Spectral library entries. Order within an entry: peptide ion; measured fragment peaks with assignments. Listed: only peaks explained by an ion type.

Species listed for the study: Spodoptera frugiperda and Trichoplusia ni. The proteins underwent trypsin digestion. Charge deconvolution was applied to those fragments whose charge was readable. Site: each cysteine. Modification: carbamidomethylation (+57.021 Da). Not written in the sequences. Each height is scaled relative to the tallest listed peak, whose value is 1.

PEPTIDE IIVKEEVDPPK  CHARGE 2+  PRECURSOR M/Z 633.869
* 129.102 | 0.09 y1-H2O+
* 147.113 | 0.04 y1+
* 199.180 | 0.09 a2+
* 227.176 | 0.21 b2+
* 228.172 | 0.06 int(VK)
* 244.166 | 0.19 y2+
* 341.219 | 1.00 y3+
* 520.783 | 0.07 y9++
* 926.519 | 0.24 b8+
* 941.484 | 0.08 y8+
* 1040.561 | 0.07 y9+
P(correct): 99%